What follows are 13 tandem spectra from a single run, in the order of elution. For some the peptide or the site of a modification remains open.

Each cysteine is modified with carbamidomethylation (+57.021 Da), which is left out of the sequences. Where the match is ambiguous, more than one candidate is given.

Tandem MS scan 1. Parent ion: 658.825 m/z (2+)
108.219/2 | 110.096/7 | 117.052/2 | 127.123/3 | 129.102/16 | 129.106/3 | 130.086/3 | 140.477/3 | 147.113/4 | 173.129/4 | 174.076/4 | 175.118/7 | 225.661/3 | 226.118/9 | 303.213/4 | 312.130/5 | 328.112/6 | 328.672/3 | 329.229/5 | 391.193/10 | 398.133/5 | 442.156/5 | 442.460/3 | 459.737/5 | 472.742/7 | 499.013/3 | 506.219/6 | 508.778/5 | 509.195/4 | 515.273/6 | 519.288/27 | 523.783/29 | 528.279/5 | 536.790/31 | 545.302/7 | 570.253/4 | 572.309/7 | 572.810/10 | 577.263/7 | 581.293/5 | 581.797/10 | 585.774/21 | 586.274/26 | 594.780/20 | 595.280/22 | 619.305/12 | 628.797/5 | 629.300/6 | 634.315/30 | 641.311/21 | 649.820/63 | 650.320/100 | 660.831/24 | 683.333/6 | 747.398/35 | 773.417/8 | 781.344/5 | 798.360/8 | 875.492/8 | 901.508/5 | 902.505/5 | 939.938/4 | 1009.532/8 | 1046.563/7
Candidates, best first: none found

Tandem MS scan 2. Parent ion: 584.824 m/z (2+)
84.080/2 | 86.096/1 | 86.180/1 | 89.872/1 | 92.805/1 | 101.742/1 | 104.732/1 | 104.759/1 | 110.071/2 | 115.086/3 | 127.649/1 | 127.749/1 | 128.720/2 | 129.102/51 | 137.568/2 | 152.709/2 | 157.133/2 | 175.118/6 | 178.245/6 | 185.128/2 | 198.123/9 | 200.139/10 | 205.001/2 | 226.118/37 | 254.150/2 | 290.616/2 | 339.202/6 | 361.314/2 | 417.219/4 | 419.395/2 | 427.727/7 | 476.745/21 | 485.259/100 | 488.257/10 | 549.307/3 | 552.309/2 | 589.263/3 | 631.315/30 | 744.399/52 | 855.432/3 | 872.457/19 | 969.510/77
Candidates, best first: no reliable match

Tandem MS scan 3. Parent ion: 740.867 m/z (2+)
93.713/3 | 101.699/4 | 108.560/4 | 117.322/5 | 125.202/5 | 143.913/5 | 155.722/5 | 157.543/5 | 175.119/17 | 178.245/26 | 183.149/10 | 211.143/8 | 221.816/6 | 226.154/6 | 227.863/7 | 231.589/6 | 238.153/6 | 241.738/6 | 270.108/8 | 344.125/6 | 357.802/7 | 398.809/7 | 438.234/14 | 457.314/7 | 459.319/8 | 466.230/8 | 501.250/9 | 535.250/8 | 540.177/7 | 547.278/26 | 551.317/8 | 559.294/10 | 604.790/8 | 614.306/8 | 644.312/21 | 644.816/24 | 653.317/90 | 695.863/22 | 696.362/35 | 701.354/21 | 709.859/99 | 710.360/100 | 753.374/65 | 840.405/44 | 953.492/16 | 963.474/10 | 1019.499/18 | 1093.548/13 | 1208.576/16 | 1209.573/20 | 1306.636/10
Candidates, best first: no confident match

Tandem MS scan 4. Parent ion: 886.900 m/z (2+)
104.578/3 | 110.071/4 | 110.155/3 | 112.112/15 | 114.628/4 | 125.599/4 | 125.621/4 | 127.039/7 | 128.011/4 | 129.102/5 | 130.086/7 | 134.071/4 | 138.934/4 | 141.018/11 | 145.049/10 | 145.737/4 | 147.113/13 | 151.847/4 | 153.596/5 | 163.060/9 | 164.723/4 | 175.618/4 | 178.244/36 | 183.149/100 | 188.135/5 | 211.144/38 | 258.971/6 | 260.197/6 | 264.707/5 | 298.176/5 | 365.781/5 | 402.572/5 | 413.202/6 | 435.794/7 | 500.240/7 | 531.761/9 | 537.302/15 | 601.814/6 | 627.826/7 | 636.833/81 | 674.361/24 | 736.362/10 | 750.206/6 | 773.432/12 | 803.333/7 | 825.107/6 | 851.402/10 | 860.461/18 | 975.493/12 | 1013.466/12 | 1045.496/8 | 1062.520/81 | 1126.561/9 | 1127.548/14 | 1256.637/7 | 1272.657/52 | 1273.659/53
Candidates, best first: none found

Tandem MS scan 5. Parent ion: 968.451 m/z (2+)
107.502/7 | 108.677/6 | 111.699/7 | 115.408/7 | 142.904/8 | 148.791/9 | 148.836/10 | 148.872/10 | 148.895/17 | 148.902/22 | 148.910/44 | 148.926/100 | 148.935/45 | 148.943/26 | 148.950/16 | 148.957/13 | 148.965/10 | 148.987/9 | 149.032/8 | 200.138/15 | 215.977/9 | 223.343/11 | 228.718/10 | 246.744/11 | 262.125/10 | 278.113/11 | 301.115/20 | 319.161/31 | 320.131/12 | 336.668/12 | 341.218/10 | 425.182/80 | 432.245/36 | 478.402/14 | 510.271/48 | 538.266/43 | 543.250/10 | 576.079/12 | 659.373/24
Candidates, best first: none found

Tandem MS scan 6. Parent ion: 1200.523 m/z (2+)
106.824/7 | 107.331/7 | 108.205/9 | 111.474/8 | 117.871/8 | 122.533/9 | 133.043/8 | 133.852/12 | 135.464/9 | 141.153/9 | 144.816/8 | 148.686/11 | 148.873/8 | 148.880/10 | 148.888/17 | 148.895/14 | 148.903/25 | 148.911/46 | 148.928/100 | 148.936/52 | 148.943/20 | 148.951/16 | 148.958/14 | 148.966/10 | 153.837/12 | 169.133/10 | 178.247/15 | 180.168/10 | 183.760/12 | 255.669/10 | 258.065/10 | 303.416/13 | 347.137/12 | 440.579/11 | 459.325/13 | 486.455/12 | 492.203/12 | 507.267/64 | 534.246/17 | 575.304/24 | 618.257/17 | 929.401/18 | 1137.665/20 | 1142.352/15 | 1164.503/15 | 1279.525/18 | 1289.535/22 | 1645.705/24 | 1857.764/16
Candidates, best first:
1. VNDYYM(ox)M(ox)KQYDAAVAASNDAK (tentative, 40%)
2. something else (tentative, 60%)
Assigned peaks: b4 = 492.203 | y5 = 534.246

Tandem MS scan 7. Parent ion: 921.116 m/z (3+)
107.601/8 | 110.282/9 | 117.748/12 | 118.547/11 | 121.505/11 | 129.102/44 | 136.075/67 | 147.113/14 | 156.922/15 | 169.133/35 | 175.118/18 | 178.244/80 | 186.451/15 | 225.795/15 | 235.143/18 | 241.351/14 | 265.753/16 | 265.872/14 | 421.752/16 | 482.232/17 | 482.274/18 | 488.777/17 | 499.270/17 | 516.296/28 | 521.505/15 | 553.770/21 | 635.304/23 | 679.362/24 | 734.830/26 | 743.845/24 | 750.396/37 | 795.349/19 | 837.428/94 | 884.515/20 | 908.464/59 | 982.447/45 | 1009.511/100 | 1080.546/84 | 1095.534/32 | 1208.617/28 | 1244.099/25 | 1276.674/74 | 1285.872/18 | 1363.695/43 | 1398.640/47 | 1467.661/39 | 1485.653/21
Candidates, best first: unidentified

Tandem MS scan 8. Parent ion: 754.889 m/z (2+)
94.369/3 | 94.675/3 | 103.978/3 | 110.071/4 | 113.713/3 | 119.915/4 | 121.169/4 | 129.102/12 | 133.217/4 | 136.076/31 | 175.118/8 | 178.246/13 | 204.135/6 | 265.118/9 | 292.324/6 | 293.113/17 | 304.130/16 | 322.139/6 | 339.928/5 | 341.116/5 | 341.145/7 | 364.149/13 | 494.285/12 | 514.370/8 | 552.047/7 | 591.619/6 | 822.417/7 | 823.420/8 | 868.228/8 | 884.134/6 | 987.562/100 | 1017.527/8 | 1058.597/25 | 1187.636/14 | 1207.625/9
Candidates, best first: no reliable match

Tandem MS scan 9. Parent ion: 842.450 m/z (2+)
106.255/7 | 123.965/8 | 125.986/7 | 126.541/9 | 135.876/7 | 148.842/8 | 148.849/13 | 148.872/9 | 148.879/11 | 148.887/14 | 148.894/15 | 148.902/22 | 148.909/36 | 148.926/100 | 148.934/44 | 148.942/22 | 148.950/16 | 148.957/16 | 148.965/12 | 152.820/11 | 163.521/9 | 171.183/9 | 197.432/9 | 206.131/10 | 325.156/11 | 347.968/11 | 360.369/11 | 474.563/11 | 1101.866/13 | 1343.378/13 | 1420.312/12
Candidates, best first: unassigned

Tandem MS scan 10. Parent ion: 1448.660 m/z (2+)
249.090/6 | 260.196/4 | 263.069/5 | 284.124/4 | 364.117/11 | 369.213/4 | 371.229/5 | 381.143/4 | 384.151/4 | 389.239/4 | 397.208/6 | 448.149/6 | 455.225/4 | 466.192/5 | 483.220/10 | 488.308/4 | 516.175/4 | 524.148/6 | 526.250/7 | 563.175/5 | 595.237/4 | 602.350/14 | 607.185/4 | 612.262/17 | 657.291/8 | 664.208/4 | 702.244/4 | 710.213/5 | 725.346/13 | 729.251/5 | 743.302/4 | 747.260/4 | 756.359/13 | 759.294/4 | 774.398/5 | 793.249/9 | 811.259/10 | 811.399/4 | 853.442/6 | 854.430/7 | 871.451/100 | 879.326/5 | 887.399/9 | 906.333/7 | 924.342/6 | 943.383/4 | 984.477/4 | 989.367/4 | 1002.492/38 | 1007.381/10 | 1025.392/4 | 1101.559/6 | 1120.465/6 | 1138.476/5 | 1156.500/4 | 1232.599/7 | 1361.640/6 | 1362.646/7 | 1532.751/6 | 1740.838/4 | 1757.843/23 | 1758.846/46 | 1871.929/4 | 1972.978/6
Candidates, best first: unidentified
Seems to contain ions of: TM(ox)DCTGEITLPEGIEMVMPGDNVEIK (2+, m/z 1448.16): b2 = 249.090 | y2 = 260.196 | b3 = 364.117 | y3 = 389.239 | y4 = 488.308 | b4 = 524.148 | y5 = 602.350 | y7 = 774.398 | b7 = 811.259 | y8 = 871.451 | b8 = 924.342 | y9 = 1002.492 | b9 = 1025.392 | y10 = 1101.559 | b10 = 1138.476 | y11 = 1232.599 | y12 = 1361.640 | y16 = 1757.843

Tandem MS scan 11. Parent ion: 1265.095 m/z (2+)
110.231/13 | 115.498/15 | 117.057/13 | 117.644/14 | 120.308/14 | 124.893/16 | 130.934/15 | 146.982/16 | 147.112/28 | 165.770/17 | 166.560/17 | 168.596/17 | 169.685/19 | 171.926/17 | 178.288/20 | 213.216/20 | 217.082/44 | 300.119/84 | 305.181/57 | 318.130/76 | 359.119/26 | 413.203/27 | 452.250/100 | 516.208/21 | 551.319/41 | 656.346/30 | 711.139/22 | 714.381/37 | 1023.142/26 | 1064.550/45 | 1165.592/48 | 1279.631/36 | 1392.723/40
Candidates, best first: no confident match

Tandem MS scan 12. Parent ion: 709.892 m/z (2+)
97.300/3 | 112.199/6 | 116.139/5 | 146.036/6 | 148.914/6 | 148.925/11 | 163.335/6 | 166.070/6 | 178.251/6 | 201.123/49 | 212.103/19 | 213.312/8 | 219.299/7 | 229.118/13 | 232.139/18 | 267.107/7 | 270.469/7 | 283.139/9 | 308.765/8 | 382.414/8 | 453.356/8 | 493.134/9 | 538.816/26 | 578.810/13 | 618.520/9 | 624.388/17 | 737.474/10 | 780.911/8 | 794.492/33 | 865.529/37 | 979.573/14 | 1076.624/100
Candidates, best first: unknown

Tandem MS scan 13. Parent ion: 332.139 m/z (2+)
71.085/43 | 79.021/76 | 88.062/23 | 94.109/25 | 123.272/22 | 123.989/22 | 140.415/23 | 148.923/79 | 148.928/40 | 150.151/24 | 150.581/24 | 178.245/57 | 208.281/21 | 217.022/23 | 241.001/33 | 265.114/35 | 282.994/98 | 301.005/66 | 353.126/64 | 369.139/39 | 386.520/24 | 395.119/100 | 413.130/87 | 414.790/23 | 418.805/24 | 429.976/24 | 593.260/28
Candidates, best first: unidentified

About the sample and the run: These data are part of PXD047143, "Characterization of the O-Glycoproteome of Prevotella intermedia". Material from Prevotella intermedia ATCC 25611 = DSM 20706 was analysed. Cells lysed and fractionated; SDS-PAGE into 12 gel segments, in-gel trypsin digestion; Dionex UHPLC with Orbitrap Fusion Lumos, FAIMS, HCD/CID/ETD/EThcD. Conditions of this sample: strain: ATCC 25611. The peptides result from digestion with trypsin. The instrument was Orbitrap Fusion Lumos.